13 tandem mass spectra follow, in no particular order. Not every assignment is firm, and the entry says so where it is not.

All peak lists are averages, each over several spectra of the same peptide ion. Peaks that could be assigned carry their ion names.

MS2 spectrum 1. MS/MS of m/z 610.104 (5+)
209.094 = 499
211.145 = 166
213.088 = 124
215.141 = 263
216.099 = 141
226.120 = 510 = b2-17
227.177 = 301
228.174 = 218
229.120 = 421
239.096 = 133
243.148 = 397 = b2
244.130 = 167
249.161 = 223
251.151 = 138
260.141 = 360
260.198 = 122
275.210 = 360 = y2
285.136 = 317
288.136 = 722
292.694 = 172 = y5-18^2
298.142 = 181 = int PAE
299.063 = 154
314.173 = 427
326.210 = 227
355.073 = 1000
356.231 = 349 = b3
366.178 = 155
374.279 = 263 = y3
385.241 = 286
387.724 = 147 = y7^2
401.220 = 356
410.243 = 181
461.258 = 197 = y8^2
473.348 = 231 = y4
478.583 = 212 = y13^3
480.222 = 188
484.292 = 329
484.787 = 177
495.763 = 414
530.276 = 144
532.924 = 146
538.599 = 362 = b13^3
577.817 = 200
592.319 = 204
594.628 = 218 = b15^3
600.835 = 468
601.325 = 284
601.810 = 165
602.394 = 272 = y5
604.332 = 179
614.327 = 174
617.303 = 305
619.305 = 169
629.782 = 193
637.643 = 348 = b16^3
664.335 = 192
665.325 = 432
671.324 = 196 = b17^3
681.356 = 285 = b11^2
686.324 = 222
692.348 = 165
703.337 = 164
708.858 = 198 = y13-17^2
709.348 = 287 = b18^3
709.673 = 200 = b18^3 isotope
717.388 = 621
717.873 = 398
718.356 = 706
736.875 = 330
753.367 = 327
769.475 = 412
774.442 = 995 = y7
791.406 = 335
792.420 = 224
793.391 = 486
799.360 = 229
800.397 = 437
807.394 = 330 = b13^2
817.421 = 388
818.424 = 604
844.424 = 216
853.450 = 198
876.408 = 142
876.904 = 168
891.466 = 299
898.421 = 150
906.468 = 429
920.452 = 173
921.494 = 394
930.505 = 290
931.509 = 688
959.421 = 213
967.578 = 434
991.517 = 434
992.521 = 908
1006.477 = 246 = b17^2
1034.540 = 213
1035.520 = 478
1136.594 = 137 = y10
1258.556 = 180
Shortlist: {"NKISFQIHTYEHDPAETNFGDEVVKK": "very strong, 99%"}
Monoisotopic mass: 3045.4832 Da; Explained intensity: 23%

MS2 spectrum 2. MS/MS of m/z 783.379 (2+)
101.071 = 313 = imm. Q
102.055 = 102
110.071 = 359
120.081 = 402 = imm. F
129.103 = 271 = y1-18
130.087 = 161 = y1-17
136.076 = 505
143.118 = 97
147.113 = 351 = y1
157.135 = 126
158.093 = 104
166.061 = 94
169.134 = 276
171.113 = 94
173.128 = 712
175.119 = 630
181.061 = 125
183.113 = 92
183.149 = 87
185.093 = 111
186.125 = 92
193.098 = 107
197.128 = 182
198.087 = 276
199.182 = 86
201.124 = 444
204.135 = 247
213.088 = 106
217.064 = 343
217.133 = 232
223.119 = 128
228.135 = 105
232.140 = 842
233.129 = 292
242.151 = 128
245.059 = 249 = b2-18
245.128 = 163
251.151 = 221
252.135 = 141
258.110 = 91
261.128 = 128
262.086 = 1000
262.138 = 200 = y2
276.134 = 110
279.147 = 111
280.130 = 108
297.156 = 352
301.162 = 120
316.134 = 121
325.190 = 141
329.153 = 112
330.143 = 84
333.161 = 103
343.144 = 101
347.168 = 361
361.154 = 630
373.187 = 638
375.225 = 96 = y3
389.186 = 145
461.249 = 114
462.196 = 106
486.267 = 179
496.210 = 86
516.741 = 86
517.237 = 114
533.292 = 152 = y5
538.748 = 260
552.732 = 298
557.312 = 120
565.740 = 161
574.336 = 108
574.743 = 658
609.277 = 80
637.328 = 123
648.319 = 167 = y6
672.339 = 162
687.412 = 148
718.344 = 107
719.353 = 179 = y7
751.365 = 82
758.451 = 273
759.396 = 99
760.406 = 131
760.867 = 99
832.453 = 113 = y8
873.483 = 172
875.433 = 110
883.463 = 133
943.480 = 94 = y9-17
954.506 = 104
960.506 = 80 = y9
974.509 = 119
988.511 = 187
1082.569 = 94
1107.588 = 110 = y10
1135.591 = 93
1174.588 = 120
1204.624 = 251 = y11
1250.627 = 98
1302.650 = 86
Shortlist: {"M(+15.99)N(+0.98)VPFQLADSALDK": "strong, 85%", "M(+15.99)NVPFQ(+0.98)LADSALDK": "very weak, 5%"}
The fragments leave the site open.
Monoisotopic mass: 1564.7443 Da; Explained intensity: 16%

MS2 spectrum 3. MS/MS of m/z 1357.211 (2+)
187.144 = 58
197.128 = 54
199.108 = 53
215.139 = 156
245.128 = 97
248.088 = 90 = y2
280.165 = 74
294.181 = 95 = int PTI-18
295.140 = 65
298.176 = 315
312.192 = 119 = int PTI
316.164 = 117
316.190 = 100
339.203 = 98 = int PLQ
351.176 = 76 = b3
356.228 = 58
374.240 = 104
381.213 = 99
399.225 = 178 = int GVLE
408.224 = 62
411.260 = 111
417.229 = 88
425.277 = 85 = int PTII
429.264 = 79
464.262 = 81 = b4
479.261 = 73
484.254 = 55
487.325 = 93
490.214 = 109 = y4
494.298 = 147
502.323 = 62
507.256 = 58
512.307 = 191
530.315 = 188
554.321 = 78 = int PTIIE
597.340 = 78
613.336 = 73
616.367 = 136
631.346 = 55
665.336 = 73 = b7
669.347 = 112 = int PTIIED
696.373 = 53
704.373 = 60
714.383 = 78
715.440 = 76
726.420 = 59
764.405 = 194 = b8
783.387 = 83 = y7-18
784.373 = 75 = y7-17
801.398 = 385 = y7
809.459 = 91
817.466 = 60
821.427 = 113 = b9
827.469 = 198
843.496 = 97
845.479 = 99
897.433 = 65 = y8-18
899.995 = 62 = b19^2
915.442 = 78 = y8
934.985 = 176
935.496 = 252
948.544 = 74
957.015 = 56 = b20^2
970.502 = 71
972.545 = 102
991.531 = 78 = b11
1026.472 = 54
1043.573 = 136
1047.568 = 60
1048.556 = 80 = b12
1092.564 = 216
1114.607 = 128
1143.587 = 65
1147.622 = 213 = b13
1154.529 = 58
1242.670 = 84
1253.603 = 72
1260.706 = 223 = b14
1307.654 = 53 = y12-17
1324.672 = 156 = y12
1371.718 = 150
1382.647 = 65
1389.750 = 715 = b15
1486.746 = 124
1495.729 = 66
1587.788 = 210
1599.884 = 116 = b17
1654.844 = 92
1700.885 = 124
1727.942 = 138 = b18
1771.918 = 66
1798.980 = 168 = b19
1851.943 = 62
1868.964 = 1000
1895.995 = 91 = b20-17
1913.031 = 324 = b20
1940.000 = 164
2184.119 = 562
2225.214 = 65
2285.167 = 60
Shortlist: {"NVHLSGGVGIGGVLEPLQANPTIIEDN": "very strong, 99%"}
Monoisotopic mass: 2712.4083 Da; Explained intensity: 36%
Likely co-fragmented peptide: LTTLTPFAPALTDEQAAEQVEIQVK (2+, m/z 1357.22): b2 215.139, b3 316.190, y3 374.240, b4 429.264, y4 487.325, b5 530.315, y5 616.367, y6 715.440, y7 843.496, b8 845.479, y8 972.545, y9 1043.573, y10 1114.607, y11 1242.670, y12 1371.718, y13 1486.746, y14 1587.788, y15 1700.885, y16 1771.918, y17 1868.964, y18 1940.000, y20 2184.119, y21 2285.167

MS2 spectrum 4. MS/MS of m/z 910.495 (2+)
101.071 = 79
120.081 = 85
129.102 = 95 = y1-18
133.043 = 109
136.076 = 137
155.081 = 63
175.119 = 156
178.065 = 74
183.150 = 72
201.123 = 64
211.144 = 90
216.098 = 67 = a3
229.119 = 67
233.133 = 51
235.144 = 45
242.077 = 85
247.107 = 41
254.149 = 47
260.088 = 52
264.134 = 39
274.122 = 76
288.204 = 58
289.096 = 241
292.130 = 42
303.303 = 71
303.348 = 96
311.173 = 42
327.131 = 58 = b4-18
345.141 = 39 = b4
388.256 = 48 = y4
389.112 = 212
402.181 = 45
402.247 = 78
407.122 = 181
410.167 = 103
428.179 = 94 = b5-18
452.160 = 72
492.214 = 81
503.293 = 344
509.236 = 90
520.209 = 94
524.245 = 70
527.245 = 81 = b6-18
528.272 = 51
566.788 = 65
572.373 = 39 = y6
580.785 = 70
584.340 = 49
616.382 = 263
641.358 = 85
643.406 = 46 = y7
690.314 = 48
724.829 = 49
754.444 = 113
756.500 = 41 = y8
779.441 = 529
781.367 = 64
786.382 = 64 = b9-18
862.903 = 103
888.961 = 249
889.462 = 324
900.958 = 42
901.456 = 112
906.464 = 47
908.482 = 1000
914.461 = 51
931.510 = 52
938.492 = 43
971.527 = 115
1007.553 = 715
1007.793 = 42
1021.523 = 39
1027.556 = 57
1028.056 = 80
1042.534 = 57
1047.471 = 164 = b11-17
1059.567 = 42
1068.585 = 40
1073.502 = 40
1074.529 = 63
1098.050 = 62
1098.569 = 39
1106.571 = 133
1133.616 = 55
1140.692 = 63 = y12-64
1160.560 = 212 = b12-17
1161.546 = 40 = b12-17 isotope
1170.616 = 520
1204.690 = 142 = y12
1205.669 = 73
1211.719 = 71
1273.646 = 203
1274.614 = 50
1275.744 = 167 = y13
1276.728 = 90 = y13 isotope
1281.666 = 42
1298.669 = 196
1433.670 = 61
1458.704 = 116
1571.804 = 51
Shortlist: {"N(+0.98)GATTVASTM(+15.99)IIAALAGIK": "strong, 90%"}
Monoisotopic mass: 1818.9761 Da; Explained intensity: 14%

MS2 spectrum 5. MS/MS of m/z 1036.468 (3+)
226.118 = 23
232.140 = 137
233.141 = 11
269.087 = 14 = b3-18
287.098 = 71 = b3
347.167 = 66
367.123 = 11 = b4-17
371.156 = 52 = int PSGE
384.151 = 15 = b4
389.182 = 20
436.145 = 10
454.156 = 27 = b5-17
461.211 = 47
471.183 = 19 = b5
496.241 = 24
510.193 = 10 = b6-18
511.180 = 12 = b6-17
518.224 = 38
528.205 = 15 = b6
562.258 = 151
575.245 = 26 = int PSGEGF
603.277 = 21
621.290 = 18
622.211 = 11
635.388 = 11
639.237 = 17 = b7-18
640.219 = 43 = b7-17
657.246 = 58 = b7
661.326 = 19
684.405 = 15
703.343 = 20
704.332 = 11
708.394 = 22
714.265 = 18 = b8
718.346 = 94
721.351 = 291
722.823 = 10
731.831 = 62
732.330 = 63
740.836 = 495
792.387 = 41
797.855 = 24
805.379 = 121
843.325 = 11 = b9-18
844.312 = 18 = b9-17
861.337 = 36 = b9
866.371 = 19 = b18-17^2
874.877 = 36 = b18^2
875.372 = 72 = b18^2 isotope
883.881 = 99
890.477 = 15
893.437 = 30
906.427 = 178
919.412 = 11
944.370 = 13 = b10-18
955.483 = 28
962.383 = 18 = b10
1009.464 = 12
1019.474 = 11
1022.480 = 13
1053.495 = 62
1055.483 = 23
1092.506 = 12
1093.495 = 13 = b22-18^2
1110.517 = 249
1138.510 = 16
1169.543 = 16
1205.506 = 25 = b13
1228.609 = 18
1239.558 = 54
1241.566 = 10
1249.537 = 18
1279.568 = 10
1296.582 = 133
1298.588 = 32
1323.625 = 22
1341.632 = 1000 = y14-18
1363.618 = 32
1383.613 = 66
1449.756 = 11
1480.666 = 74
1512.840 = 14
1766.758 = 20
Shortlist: {"N(+0.98)GNPSGEGFTSGVTNN(+0.98)GRDALRQN(+0.98)GDGVGGSI": "weak, 45%", "N(+0.98)GNPSGEGFTSGVTN(+0.98)NGRDALRQN(+0.98)GDGVGGSI": "very weak, 10%", "NGN(+0.98)PSGEGFTSGVTNN(+0.98)GRDALRQN(+0.98)GDGVGGSI": "very weak, 10%", "N(+0.98)GNPSGEGFTSGVTN(+0.98)N(+0.98)GRDALRQNGDGVGGSI": "very weak, 5%"}
The fragments leave the site open.

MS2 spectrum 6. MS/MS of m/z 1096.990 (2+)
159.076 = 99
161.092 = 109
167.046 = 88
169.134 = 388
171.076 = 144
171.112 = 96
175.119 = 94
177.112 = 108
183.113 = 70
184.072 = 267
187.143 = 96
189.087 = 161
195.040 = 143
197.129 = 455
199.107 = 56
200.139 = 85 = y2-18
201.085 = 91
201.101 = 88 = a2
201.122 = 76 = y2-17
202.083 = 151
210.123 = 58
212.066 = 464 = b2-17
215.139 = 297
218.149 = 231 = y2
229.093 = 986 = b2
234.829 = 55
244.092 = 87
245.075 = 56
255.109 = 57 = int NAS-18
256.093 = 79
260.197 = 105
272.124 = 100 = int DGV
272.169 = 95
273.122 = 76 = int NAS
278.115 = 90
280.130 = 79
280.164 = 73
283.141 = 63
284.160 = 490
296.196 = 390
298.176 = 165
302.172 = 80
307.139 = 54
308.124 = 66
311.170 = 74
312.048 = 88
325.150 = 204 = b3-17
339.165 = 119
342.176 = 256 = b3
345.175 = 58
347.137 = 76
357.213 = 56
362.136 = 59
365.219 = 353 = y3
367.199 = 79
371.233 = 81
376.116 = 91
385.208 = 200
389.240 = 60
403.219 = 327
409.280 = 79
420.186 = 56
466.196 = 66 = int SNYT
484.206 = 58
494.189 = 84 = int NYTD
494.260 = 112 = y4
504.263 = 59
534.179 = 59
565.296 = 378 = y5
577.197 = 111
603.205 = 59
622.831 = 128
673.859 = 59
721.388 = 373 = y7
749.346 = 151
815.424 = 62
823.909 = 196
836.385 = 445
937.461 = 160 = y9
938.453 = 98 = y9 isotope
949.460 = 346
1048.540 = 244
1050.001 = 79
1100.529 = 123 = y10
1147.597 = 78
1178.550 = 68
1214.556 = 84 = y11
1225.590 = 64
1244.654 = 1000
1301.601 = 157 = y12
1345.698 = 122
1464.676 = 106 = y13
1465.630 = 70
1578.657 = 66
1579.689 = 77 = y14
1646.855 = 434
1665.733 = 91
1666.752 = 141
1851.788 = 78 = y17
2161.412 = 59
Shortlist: {"NNLNASN(+0.98)YSNYTDGVAEFAK": "moderate, 70%", "NNLN(+0.98)ASNYSNYTDGVAEFAK": "very weak, 30%"}
The fragments leave the site open.

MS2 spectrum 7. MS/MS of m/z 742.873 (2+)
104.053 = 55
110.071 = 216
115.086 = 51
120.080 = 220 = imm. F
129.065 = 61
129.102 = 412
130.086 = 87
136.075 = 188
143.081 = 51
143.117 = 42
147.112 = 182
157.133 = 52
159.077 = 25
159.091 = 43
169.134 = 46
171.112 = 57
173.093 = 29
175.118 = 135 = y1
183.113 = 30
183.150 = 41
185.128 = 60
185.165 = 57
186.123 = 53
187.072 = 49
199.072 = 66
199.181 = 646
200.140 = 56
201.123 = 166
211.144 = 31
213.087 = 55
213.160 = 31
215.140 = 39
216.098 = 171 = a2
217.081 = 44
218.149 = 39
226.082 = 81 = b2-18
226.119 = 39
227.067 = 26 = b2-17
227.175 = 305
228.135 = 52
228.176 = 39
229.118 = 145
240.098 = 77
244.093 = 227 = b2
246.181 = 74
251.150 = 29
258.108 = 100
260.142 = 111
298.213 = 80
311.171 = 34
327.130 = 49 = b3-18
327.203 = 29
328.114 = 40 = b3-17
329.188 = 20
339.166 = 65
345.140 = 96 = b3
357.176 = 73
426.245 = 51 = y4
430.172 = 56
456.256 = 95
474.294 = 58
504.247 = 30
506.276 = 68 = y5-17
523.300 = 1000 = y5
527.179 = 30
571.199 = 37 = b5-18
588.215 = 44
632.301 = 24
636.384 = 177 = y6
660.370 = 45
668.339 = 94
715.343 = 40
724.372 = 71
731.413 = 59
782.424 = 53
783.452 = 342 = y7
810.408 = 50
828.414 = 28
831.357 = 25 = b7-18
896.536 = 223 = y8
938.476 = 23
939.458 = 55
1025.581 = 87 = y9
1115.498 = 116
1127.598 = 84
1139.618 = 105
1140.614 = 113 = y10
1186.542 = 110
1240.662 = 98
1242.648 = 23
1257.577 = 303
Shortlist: {"NETN(+0.98)ELFIPPGPR": "very strong, 99%"}
Monoisotopic mass: 1483.7307 Da; Explained intensity: 34%

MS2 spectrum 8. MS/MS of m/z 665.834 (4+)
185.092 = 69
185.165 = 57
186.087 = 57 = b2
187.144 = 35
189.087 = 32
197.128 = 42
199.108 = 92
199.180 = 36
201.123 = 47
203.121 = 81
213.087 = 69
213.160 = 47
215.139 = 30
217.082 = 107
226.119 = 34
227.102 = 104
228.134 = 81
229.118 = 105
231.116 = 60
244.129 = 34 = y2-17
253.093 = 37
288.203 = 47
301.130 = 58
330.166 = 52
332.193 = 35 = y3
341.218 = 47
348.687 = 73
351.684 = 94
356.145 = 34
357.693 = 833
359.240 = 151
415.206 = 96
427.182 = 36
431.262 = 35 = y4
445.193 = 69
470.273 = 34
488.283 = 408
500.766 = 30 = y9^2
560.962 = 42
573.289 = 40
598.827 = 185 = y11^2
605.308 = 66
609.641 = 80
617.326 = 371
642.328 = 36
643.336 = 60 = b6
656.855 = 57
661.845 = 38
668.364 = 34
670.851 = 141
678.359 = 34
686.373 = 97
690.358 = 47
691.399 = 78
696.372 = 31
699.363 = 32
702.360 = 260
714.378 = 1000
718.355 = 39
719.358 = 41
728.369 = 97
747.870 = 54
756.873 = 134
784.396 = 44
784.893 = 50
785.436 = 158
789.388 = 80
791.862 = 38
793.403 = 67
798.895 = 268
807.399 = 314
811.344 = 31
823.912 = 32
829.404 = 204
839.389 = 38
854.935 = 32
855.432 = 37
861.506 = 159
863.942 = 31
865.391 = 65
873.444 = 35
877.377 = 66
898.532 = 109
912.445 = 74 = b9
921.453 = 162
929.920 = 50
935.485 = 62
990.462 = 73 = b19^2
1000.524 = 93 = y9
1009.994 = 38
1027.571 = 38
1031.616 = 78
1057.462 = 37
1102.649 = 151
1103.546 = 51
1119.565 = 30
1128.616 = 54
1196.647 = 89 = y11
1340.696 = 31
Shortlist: {"NADTKLPN(+0.98)GANYGFPVSTMHIVANK": "strong, 90%"}
Monoisotopic mass: 2659.3064 Da; Explained intensity: 8%

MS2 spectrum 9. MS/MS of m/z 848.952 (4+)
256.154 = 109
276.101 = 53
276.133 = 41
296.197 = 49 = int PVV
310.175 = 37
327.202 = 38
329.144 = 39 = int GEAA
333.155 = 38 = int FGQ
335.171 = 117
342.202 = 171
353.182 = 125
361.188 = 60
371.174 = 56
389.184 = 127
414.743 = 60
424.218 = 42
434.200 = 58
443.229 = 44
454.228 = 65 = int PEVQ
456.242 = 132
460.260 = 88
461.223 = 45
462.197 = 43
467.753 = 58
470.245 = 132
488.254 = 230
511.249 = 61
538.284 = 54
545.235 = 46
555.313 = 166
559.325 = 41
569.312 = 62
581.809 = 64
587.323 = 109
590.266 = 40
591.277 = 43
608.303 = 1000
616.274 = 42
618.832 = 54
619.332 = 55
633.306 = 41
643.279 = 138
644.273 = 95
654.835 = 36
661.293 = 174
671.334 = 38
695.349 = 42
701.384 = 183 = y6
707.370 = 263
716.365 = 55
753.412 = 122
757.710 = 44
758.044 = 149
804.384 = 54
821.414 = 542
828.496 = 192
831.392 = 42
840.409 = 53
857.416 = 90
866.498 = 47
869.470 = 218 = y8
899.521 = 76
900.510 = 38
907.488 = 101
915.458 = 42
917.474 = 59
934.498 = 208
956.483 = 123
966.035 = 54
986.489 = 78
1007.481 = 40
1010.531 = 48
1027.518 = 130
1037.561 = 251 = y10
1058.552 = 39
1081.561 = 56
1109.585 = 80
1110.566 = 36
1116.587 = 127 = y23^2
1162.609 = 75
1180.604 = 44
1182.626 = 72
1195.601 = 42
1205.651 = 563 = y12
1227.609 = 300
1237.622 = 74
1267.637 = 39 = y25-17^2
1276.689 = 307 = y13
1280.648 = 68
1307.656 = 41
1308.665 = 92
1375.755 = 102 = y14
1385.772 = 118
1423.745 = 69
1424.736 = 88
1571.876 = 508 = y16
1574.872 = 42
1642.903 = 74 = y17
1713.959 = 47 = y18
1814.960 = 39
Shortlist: {"N(+0.98)GLLSLGVSYRFGQGEAAPVVAPAPAPAPEVQTK": "strong, 90%"}
Monoisotopic mass: 3391.7776 Da; Explained intensity: 24%

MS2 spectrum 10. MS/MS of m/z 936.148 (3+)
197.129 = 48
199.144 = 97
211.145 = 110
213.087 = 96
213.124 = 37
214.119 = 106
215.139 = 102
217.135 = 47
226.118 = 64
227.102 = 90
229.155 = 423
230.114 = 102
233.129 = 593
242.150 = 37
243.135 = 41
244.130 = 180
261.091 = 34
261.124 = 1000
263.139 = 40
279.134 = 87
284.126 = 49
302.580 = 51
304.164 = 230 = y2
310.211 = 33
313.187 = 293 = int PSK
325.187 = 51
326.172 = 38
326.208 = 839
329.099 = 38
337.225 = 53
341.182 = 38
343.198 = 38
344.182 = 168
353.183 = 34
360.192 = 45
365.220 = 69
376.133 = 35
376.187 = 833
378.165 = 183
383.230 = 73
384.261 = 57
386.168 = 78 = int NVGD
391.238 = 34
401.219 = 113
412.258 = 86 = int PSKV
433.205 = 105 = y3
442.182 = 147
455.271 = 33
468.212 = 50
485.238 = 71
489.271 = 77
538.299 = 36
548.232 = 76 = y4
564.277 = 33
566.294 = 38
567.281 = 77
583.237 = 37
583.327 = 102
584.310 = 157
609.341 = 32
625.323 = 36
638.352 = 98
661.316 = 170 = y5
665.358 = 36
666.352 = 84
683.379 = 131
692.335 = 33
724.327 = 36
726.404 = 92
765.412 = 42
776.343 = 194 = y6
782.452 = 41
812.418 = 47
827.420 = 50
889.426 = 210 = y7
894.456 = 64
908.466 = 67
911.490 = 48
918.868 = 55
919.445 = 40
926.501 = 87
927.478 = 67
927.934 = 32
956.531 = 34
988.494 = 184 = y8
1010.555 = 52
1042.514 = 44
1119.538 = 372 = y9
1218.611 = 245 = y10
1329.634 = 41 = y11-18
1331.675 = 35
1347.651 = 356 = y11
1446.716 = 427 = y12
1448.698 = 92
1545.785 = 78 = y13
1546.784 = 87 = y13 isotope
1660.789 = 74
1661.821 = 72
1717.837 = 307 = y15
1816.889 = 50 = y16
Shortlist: {"N(+0.98)IHPSKVVNVGDVVEVMVLDIDEER": "weak, 60%", "NIHPSKVVN(+0.98)VGDVVEVMVLDIDEER": "weak, 40%"}
The fragments leave the site open.

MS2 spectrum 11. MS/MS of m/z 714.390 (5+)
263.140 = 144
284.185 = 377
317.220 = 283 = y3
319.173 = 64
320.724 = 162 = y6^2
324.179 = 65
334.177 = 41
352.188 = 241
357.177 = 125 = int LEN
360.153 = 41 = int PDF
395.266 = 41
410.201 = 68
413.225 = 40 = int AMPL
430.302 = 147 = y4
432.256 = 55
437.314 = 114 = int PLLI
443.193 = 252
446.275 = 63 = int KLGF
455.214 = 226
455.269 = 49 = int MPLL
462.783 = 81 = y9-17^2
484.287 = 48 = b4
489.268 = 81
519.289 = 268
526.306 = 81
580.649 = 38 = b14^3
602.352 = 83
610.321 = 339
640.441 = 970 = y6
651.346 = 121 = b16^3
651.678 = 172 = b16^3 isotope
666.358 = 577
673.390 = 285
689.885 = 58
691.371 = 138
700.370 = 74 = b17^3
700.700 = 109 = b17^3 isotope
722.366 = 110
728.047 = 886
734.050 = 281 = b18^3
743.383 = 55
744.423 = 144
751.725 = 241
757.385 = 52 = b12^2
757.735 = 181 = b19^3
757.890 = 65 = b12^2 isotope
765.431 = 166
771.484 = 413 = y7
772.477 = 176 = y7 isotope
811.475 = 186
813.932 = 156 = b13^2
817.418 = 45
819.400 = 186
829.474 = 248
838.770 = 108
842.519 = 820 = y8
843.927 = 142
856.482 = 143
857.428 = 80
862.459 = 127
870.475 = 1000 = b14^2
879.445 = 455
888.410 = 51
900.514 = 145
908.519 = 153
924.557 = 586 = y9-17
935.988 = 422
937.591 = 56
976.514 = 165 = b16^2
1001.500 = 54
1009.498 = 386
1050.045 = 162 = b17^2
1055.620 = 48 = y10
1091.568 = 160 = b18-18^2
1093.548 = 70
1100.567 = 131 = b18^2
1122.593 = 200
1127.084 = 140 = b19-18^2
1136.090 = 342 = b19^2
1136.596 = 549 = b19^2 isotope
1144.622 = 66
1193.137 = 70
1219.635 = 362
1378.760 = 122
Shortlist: {"NQKLGFIYQFHHLLPDFTALENVAMPLLIGK": "strong, 90%"}
Monoisotopic mass: 3566.9112 Da; Explained intensity: 47%

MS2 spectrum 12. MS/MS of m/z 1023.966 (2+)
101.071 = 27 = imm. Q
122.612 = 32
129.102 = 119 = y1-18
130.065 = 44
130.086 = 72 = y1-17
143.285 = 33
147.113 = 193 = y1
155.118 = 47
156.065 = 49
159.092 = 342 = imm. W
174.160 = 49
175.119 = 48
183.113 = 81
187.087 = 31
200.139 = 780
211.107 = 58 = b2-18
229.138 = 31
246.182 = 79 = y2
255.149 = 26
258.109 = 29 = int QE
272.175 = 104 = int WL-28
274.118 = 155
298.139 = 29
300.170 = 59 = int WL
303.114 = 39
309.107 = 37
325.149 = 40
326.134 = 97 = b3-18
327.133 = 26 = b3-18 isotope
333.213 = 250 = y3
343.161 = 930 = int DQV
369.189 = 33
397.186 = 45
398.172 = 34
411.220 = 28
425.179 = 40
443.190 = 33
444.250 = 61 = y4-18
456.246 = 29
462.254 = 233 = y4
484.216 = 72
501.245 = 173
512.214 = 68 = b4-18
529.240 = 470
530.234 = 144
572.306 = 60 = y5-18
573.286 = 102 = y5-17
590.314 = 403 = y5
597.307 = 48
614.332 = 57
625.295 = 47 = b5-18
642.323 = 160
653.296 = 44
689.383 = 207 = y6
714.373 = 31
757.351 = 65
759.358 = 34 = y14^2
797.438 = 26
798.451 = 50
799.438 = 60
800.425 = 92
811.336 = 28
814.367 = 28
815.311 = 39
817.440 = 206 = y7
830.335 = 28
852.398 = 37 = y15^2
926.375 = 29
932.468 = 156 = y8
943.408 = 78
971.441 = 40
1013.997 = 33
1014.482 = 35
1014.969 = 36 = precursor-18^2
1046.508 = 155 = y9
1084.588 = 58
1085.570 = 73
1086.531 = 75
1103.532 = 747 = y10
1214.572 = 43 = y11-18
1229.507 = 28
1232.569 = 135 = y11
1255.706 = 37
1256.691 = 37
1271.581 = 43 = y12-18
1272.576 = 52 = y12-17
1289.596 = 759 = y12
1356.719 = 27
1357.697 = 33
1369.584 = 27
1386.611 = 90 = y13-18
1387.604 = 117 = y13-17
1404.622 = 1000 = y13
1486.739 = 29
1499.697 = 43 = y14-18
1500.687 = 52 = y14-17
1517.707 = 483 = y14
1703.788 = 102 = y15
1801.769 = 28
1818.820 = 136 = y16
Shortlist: {"N(+0.98)IDWLDGEGNDQVQESVK": "very strong, 99%"}
Monoisotopic mass: 2045.9178 Da; Explained intensity: 66%

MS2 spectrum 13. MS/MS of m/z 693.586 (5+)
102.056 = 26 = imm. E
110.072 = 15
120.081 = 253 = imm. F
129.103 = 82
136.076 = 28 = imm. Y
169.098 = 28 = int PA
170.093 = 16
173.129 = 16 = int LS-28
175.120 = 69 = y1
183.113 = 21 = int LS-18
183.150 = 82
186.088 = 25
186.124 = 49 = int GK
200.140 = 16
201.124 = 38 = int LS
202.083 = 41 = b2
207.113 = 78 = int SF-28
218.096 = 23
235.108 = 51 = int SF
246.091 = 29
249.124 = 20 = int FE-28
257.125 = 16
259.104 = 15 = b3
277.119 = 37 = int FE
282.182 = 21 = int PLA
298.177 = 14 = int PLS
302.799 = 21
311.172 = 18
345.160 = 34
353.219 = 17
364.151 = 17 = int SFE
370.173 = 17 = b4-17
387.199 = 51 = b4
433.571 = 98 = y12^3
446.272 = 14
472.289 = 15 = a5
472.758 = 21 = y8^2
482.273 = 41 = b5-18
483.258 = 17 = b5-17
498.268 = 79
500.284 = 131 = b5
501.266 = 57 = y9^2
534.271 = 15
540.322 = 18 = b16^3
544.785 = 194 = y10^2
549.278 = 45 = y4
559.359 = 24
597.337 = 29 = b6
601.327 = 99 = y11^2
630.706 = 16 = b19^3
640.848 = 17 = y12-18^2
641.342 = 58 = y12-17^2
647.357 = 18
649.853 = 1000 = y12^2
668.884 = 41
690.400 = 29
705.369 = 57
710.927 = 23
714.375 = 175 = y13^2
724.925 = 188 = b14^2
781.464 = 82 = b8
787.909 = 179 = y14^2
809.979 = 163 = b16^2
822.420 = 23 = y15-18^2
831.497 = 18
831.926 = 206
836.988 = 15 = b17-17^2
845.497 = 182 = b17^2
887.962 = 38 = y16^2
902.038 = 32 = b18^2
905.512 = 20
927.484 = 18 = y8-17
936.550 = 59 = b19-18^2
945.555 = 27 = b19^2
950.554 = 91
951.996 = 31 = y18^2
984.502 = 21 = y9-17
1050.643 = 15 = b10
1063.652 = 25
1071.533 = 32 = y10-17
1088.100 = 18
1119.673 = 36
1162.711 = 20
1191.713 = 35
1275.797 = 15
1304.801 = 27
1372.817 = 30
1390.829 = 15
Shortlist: {"NSGKLPLALRPGMLIGALSFEPLSGPAARPYNR": "very strong, 99%"}
Monoisotopic mass: 3462.8922 Da; Explained intensity: 76%

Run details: The biological source of the sample is Escherichia coli. Fragmentation mode: HCD.